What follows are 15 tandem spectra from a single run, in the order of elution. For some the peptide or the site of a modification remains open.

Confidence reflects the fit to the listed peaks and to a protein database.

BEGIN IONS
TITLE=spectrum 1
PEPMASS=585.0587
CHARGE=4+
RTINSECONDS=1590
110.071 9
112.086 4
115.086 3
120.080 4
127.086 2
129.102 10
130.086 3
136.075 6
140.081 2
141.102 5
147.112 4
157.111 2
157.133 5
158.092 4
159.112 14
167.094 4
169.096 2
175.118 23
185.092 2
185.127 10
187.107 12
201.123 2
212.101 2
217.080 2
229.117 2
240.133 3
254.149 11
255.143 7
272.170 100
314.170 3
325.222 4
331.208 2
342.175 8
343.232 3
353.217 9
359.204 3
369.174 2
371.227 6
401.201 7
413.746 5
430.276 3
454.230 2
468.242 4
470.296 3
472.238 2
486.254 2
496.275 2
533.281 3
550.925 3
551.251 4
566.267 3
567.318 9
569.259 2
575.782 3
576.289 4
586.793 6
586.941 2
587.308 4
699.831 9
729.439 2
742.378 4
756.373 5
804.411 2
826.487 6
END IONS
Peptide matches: {"RPAEDTDRETVAGIPNK(+57.02)VGVR": "40%"}
Neutral mass: 2336.206 Da
Fragment assignments:
112.086	Imm-R-NH3
158.092	y1-NH3
175.118	y1
331.208	y3
413.746	y7^2+
430.276	y4
551.251	b5-H2O
699.831	b13^2+
729.439	y6
756.373	b14^2+
826.487	y7

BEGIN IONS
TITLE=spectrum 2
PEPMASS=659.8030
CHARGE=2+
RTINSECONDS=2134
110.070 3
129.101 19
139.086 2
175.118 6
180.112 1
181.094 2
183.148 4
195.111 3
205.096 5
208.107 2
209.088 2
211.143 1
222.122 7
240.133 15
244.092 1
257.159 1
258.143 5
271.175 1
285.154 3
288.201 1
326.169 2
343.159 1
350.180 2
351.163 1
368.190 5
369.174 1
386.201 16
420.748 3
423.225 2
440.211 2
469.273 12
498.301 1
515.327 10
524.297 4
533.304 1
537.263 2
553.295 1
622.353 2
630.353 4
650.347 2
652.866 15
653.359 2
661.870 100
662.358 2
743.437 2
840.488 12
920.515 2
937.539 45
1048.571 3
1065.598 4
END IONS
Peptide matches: {"(+57.02)-ADAEAEC(+57.02)NILR": "35%"}
Neutral mass: 1317.591 Da
Fragment assignments:
175.118	y1
244.092	b2
271.175	y2-NH3
288.201	y2
498.301	y4-NH3
515.327	y4

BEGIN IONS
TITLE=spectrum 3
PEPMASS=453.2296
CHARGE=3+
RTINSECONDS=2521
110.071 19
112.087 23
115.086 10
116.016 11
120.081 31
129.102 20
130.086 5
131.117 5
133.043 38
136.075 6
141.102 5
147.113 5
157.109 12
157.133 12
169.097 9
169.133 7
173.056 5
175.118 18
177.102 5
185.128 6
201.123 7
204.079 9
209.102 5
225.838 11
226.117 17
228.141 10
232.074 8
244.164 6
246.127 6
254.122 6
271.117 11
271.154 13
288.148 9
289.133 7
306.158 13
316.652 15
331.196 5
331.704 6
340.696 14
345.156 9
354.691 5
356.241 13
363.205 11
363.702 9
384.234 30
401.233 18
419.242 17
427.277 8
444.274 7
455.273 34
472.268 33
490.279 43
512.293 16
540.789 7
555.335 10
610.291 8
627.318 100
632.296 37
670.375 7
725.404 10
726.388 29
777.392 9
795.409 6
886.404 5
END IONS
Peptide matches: none found
Neutral mass: 1356.667 Da

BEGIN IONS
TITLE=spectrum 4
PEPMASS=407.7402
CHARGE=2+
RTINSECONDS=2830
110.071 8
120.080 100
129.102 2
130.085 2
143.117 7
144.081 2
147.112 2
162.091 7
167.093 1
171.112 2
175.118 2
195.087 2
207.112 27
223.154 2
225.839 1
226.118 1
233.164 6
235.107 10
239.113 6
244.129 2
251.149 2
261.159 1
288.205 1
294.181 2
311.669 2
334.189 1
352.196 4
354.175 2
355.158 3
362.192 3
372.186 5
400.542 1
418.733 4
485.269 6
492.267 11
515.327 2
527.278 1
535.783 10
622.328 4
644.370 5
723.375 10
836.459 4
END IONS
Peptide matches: {"GLENILR": "45%"}
Neutral mass: 813.466 Da
Fragment assignments:
143.117	a2
171.112	b2
175.118	y1
288.205	y2
515.327	y4
527.278	b5
644.370	y5

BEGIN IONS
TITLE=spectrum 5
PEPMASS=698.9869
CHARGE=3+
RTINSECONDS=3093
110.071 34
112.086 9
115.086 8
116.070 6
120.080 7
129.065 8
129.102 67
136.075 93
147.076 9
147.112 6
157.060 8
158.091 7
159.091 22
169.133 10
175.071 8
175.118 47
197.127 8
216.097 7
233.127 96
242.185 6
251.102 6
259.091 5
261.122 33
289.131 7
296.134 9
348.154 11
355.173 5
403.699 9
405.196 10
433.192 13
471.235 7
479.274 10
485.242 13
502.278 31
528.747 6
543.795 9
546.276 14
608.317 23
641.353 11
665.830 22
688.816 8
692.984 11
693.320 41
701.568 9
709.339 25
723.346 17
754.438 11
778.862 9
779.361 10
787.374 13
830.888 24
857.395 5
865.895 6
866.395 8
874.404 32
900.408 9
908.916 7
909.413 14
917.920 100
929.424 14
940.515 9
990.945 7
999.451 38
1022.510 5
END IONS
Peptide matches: {"PYSSSQDDEEWLRPVMR": "99%"}
Intensity explained: 70%; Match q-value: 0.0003; Taxon: Homo sapiens; Neutral mass: 2093.939 Da
Fragment assignments:
112.086	Imm-R-NH3
136.075	Imm-Y
147.076	SS-CO internal
157.060	SS-H2O internal
158.091	y1-NH3
159.091	Imm-W
169.133	PV-CO internal
175.071	SS internal
175.118	y1
197.127	PV internal
216.097	SQ internal
233.127	a2
251.102	YS internal
259.091	EE internal
261.122	b2
289.131	y2-NH3
348.154	b3
479.274	y7^2+
502.278	y4
543.795	y8^2+
608.317	y9^2+
641.353	y5-NH3
665.830	y10^2+
692.984	p-H2O^3+
723.346	y11^2+
754.438	y6-NH3
778.862	y12-NH3^2+
779.361	y12-NH3^2+ 13C
787.374	y12^2+
830.888	y13^2+
865.895	y14-NH3^2+
866.395	y14-NH3^2+ 13C
874.404	y14^2+
908.916	y15-H2O^2+
909.413	y15-NH3^2+
917.920	y15^2+
940.515	y7-NH3
990.945	y16-NH3^2+
999.451	y16^2+

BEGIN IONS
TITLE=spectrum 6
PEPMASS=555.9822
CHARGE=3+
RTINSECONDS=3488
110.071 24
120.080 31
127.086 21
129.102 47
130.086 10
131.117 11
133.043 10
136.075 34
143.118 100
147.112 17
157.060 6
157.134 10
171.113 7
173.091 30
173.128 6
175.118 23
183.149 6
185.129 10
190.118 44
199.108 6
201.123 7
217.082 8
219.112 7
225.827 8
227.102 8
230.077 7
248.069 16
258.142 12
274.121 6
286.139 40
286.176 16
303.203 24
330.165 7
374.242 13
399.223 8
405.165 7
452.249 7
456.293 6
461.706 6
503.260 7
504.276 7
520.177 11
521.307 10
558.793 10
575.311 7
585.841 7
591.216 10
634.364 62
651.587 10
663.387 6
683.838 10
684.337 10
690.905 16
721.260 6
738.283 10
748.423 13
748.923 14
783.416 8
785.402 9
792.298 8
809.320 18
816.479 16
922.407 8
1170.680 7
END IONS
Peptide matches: {"(+57.02)-LDLPPEKPLTSSLAK": "35%"}
Neutral mass: 1664.925 Da
Fragment assignments:
129.102	y1-H2O
130.086	y1-NH3
143.118	a1
147.112	y1
171.113	b1
201.123	y2-NH3
258.142	a2
286.139	b2
399.223	b3
452.249	PPEK internal
575.311	b5-H2O
585.841	y11^2+
634.364	y12^2+
690.905	y13^2+
748.423	y14^2+
748.923	y14^2+ 13C
816.479	y8
1170.680	y11

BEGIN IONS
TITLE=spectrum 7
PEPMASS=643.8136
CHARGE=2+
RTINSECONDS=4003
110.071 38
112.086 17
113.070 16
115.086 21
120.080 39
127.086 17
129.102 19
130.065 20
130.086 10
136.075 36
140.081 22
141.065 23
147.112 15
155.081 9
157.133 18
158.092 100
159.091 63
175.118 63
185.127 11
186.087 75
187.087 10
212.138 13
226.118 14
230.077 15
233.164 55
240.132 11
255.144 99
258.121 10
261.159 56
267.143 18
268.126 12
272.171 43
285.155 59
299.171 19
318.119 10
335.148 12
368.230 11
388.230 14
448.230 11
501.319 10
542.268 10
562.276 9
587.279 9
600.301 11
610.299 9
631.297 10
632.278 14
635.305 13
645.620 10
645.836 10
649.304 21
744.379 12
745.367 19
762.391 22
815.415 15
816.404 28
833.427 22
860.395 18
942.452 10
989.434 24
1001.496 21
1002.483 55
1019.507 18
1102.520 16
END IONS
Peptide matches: none found
Neutral mass: 1285.613 Da

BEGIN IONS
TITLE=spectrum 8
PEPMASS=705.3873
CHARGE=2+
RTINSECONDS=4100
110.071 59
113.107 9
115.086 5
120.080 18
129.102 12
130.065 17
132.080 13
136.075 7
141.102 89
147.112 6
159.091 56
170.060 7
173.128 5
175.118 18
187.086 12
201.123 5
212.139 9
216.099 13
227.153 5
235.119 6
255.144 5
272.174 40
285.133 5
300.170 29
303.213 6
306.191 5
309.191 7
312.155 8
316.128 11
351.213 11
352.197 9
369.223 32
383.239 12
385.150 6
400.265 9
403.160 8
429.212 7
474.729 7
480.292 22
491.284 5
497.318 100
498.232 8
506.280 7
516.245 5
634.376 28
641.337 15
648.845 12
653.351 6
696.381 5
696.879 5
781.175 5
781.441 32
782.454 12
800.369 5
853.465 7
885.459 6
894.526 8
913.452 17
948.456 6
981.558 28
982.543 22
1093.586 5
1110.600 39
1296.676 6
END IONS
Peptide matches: {"IWESLFHPPRK": "99%"}
Intensity explained: 63%; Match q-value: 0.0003; Taxon: Homo sapiens; Neutral mass: 1408.760 Da
Fragment assignments:
110.071	Imm-H
120.080	Imm-F
129.102	y1-H2O
147.112	y1
159.091	Imm-W
173.128	SL-CO internal
201.123	SL internal
235.119	HP internal
272.174	a2
285.133	FH internal
300.170	b2
303.213	y2
316.128	WE internal
351.213	PPR internal
383.239	y3-NH3
385.150	WES-H2O internal
400.265	y3
403.160	WES internal
429.212	b3
480.292	y4-NH3
491.284	y8^2+
497.318	y4
498.232	b4-H2O
516.245	b4
634.376	y5
648.845	y10^2+
696.381	p-H2O^2+
696.879	p-NH3^2+
781.441	y6
885.459	a7
894.526	y7
913.452	b7
981.558	y8
1110.600	y9
1296.676	y10

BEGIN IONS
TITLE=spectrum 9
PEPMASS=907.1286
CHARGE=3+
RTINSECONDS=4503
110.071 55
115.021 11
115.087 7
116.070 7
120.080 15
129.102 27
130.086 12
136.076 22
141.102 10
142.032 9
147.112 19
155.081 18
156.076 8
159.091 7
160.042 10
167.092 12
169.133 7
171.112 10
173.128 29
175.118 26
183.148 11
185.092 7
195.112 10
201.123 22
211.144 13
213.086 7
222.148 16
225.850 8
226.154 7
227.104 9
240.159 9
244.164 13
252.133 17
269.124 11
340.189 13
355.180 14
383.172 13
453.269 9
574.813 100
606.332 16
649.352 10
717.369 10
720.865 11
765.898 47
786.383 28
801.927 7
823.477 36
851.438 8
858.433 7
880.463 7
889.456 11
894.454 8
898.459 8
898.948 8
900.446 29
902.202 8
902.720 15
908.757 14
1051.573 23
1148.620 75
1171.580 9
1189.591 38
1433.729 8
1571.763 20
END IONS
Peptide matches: {"VAANIHPSGSGPTPPGMPPMPGNILGPR": "90%"}
Intensity explained: 54%; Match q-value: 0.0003; Taxon: Homo sapiens; Neutral mass: 2718.364 Da
Fragment assignments:
110.071	Imm-H
155.081	GP internal
171.112	b2
175.118	y1
185.092	PS internal
195.112	PP internal
252.133	PPG internal
269.124	PGN internal
383.172	PPGM internal
574.813	y11^2+
606.332	b6
717.369	y14^2+
720.865	b16^2+
765.898	y15^2+
786.383	b17^2+
823.477	y8
1051.573	y10
1148.620	y11
1171.580	b13-H2O
1189.591	b13
1433.729	y14
1571.763	b17

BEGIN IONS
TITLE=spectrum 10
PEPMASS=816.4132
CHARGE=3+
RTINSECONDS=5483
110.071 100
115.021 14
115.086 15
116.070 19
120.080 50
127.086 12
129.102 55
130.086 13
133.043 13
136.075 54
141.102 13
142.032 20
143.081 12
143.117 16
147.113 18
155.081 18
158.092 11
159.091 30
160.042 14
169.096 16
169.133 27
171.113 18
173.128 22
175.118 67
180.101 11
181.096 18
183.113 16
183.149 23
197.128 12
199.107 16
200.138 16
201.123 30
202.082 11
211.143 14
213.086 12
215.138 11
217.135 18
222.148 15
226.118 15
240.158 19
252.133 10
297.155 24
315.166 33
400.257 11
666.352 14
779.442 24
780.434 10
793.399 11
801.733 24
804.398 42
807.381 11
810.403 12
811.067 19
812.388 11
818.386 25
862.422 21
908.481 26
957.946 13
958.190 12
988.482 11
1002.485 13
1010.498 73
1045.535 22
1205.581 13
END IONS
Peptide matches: {"LSNLPTVDPIAVC(+57.02)HELYNTIR, carrying a sodium ion in place of a proton (+21.982 Da) at an undetermined site": "90%"}
Taxon: Homo sapiens; Neutral mass: 2446.218 Da
Fragment assignments:
110.071	Imm-H
133.043	Imm-C(cam)
136.075	Imm-Y
143.117	AV-CO internal
158.092	y1-NH3
171.113	AV internal
173.128	a2
175.118	y1
181.096	PT-H2O internal
183.113	b2-H2O
183.149	LP-CO internal
197.128	TI-H2O internal
199.107	PT internal
201.123	b2
202.082	SN internal
211.143	LP internal
215.138	TI internal
297.155	b3-H2O
315.166	b3
666.352	y5
779.442	y6
793.399	y13^2+
810.403	p-H2O^3+
862.422	b8
908.481	y7
1010.498	y17^2+
1045.535	y8
1205.581	y9

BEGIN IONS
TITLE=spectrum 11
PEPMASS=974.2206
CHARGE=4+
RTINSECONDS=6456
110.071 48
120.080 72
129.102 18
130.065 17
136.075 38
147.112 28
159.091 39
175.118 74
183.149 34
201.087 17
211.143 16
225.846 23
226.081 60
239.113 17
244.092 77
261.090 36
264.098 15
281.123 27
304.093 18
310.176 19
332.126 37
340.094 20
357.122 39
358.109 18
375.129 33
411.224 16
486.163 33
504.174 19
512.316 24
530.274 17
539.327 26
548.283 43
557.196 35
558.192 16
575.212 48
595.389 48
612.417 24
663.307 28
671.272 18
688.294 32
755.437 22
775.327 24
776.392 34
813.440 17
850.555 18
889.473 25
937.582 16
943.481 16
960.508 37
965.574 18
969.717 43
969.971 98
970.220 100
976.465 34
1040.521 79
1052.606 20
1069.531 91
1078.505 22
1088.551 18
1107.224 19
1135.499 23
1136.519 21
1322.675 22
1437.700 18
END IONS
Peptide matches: {"ENMEAISPLKNGMVEDWDSFQAILDHTYKM(+15.99)HVK at M+1": "55%", "ENMEAISPLKN(+0.98)GMVEDWDSFQAILDHTYKM(+15.99)HVK": "30%"}
Deamidation and a 13C precursor both add about 1 Da.
Taxon: Homo sapiens; Neutral mass: 3892.853 Da (M+1 peak)
Fragment assignments, taking the likeliest candidate:
110.071	Imm-H
120.080	Imm-F
129.102	y1-H2O
136.075	Imm-Y
147.112	y1
159.091	Imm-W
226.081	b2-H2O
244.092	b2
332.126	MEA internal
357.122	b3-H2O
358.109	b3-NH3
375.129	b3
411.224	y6^2+
486.163	b4-H2O
504.174	b4
530.274	y4
548.283	b10-H2O^2+
557.196	b5-H2O
575.212	b5
671.272	b6-NH3
688.294	b6
775.327	b7

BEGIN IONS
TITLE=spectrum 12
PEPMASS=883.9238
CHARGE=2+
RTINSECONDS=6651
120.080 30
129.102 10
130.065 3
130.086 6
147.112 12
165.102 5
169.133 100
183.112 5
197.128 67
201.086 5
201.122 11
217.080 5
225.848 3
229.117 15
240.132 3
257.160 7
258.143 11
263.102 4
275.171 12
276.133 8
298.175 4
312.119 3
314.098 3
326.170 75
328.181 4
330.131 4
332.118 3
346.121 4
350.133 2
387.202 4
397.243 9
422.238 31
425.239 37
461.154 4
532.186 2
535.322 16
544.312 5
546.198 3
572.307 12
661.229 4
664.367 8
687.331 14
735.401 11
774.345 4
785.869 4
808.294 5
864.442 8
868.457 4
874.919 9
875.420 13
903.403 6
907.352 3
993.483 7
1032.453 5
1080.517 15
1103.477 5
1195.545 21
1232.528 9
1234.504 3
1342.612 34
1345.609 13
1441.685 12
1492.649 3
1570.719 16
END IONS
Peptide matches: {"PVEVFDSEEAEIFQK": "99%"}
Intensity explained: 92%; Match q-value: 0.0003; Taxon: Homo sapiens; Neutral mass: 1765.833 Da
Fragment assignments:
120.080	Imm-F
129.102	y1-H2O
130.086	y1-NH3
147.112	y1
169.133	a2
197.128	b2
201.086	EA internal
201.122	VE-CO internal
217.080	SE internal
229.117	VE internal
257.160	y2-H2O
258.143	y2-NH3
263.102	FD internal
275.171	y2
276.133	FQ internal
298.175	a3
312.119	EEA-H2O internal
326.170	b3
330.131	EEA internal
346.121	SEE internal
350.133	FDS internal
397.243	a4
422.238	y3
425.239	b4
535.322	y4
544.312	a5
572.307	b5
664.367	y5
687.331	b6
735.401	y6
785.869	y13^2+
864.442	y7
874.919	p-H2O^2+
875.420	p-NH3^2+
903.403	b8
993.483	y8
1032.453	b9
1080.517	y9
1103.477	b10
1195.545	y10
1232.528	b11
1342.612	y11
1345.609	b12
1441.685	y12
1570.719	y13

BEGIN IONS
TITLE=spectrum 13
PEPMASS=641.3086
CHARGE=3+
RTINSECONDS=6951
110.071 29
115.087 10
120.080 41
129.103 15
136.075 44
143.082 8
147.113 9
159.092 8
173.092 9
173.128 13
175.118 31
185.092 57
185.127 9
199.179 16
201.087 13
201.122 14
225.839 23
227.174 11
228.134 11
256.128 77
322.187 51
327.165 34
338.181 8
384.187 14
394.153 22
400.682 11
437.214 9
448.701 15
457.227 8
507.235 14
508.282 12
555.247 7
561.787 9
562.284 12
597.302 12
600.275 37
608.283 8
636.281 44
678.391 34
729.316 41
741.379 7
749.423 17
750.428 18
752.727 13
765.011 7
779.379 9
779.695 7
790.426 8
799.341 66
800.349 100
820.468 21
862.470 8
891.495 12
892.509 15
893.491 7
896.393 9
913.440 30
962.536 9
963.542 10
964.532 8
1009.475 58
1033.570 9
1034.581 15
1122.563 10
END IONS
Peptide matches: {"C(+39.99)IHLEYPLLAEYDFR": "70%"}
Neutral mass: 1920.904 Da
Fragment assignments:
110.071	Imm-H
120.080	Imm-F
136.075	Imm-Y
173.092	AE-CO internal
175.118	y1
185.127	LA internal
199.179	LL-CO internal
201.087	AE internal
227.174	LL internal
322.187	y2
394.153	b3
400.682	y6^2+
437.214	y3
448.701	b7^2+
457.227	y7^2+
507.235	b4
561.787	b9^2+
562.284	y9^2+
597.302	b10^2+
600.275	y4
608.283	a5
636.281	b5
729.316	y5
799.341	b6
800.349	y6
896.393	b7
913.440	y7
1009.475	b8
1122.563	b9

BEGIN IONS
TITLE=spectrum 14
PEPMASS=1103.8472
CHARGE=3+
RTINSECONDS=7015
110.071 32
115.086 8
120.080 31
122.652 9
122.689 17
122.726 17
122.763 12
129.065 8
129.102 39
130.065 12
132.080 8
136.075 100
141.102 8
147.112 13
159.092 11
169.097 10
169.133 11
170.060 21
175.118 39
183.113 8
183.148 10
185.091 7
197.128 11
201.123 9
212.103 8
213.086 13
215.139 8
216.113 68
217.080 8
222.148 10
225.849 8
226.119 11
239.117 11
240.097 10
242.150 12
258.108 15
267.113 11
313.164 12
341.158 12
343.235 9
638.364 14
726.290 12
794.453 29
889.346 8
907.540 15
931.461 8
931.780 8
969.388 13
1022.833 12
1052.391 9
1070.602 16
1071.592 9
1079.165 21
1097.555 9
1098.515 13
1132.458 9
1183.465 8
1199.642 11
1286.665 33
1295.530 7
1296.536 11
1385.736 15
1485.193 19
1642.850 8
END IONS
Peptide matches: {"(+57.02)-WPPDETGEYYMLQEQVSEYLGVTSFKR": "65%"}
Neutral mass: 3308.520 Da
Fragment assignments:
120.080	Imm-F
136.075	Imm-Y
159.092	Imm-W
175.118	y1
183.113	VT-H2O internal
185.091	PD-CO internal
201.123	VT internal
213.086	PD internal
216.113	a1
217.080	SE internal
240.097	QE-H2O internal
242.150	LQ internal
258.108	QE internal
313.164	a2
341.158	b2
638.364	y5
794.453	y7
907.540	y8
969.388	b8
1070.602	y9
1132.458	b9
1199.642	y10
1286.665	y11
1295.530	b10
1296.536	b10 13C
1385.736	y12
1485.193	y25^2+
1642.850	y14

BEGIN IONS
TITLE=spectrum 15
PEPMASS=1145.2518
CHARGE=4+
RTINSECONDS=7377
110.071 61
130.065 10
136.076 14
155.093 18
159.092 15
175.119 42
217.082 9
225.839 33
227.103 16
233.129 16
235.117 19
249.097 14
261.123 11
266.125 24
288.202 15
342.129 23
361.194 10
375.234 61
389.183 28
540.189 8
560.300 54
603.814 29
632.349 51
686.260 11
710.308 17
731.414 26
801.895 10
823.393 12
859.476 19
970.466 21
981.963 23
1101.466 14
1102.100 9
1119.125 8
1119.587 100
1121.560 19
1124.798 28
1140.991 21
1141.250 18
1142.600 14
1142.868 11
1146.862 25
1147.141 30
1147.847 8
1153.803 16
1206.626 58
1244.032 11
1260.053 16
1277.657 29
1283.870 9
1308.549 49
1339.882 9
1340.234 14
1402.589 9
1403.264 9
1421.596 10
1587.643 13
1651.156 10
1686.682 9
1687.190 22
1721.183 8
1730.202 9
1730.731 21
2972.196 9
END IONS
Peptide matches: {"HQLDTDLFPHLGLDWS(+79.97)EESGEEPEDSEQASPYQVAWSIR": "50%", "HQLDTDLFPHLGLDWSEES(+79.97)GEEPEDSEQASPYQVAWSIR": "35%"}
Localization is not certain.
Taxon: Homo sapiens; Neutral mass: 4576.978 Da
Fragment assignments, taking the likeliest candidate:
110.071	Imm-H
136.076	Imm-Y
159.092	Imm-W
175.119	y1
217.082	DT internal
227.103	EP internal
233.129	PY-CO internal
235.117	PH internal
249.097	b2-NH3
261.123	PY internal
266.125	b2
288.202	y2
342.129	PED internal
361.194	b3-H2O
375.234	y3
389.183	PYQ internal
560.300	y9^2+
603.814	y10^2+
632.349	y5
686.260	PEDSEQ internal
710.308	b6
731.414	y6
801.895	b14^2+
823.393	b7
859.476	y7
970.466	b8
981.963	y17^2+
1119.587	y9
1124.798	b29^3+
1140.991	p-NH3^4+
1141.250	p-NH3^4+ 13C
1153.803	b30^3+
1206.626	y10
1244.032	b21^2+
1277.657	y11
1308.549	b22^2+
1339.882	b35^3+
1421.596	b24^2+
1651.156	b28^2+
1686.682	b29^2+
1687.190	b29^2+ 13C
1721.183	b30-H2O^2+
1730.202	b30^2+

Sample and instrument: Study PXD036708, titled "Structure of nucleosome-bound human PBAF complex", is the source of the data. The biological source of the sample is Homo sapiens. Structural study of the recombinant 13-subunit human PBAF chromatin remodeling complex bound to an in vitro acetylated nucleosome in the ADP-BeF3 state. Cross-linking mass spectrometry of the PBAF-nucleosome complex supported cryo-EM model building; the three runs are repeat injections of one cross-linked sample. Experimental condition: strain: Expi293F; material: purified recombinant PBAF complex bound to acetylated nucleosome; treatment: DSS cross-linking with ADP-BeF3. Digestion of the proteins employed trypsin. Which instrument and fragmentation? Q Exactive and HCD.